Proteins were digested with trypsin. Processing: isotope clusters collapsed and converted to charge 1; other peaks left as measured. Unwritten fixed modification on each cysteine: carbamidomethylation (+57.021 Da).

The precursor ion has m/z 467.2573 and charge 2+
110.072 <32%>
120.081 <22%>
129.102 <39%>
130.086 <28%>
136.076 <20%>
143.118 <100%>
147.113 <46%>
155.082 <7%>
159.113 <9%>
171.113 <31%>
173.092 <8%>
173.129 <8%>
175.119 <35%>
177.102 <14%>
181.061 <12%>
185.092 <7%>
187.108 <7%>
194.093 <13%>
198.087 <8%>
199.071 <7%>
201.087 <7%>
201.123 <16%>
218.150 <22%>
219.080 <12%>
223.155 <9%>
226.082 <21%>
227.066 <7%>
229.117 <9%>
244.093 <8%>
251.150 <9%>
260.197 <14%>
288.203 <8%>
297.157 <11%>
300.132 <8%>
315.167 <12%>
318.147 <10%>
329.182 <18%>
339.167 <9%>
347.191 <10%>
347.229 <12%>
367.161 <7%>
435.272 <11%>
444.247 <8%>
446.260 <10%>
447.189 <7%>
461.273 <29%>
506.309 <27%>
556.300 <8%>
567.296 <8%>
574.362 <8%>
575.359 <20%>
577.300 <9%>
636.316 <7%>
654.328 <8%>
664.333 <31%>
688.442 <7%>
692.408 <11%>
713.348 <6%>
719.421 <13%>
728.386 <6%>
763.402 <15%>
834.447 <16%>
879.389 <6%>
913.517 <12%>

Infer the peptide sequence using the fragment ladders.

The precursor, m/z 467.2573 with charge state 2+, has neutral mass 932.500 Da.

y series from the C-terminal end, starting value H2O + H+ (19.018):
y1 147.113: +128.095 = K
y2 218.150: +71.037 = A
y3 347.191: +129.041 = E
y4 446.260: +99.069 = V
y5 577.300: +131.040 = M
y6 664.333: +87.033 = S
y7 763.402: +99.069 = V
Subtracting the last y ion from MH+: 170.11 = possibly A + V, or G + L/I

Together the steps give [170.11]VSMVEAK, with each open stretch written as its mass.

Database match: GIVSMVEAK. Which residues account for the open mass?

GI weighs 170.106, for the gap of 170.11.
The peptide's calculated mass is 932.500 Da.

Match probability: 0.99
Fragment matches:
* 129.102 = y1-H2O
* 130.086 = y1-NH3
* 143.118 = a2
* 147.113 = y1
* 171.113 = b2
* 201.123 = y2-NH3
* 218.150 = y2
* 318.147 = internal VSM
* 329.182 = y3-H2O
* 347.191 = y3
* 446.260 = y4
* 447.189 = internal SMVE
* 577.300 = y5
* 664.333 = y6
* 763.402 = y7